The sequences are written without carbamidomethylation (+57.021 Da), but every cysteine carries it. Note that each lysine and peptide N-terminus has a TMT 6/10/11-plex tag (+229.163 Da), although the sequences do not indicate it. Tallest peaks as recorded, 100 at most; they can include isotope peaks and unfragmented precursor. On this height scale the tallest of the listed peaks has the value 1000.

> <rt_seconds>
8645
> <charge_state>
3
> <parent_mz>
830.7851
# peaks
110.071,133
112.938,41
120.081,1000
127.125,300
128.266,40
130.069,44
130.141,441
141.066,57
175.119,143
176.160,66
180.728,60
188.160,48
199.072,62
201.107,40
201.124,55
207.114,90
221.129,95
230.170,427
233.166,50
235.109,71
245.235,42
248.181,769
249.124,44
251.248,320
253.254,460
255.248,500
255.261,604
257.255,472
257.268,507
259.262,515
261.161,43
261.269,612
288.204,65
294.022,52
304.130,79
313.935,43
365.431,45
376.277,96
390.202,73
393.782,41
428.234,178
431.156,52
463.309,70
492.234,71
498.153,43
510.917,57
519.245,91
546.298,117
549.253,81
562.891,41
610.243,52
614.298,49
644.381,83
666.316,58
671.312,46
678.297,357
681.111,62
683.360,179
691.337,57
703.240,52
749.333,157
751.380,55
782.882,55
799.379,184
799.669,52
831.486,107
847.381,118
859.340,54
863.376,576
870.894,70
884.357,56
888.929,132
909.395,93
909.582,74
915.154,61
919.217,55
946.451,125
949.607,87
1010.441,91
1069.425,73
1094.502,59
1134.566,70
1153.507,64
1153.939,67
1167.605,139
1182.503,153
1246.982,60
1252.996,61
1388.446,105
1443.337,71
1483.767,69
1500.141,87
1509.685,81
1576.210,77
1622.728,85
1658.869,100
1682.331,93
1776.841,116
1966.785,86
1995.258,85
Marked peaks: 120.081: Imm-F, 130.141: reporter ion, 230.170: whole tag, 127.125: reporter ion, 1182.503: b7, 376.277: y1, 909.395: b5, 519.245: b2, 949.607: y4, 390.202: b1, 1069.425: b6, 666.316: b3
Proposed peptide: CEFQDCLVLFSEKK (strong, 90%)
Modifications: only the fixed ones; Chemical formula: C103[13C]12H183N22[15N]3O31S2; Precursor mass error: +2.7 ppm; Matched intensity: 20%; Backbone bonds with an ion: 8 of 13; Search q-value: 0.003; Organism: Mytilus galloprovincialis; Measured neutral mass: 2489.333 Da

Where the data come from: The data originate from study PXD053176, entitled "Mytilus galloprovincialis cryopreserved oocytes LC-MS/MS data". The sample under study is from Mytilus galloprovincialis. Conditions of this sample: material: oocytes; multiplexed conditions: seawater control, DMSO 1.5 M, ethylene glycol 1.5 M, each cryoprotectant with flash freezing or monitored slow freezing; fraction: 6. Cleaved with trypsin. Mass spectrometer: LTQ Orbitrap Elite.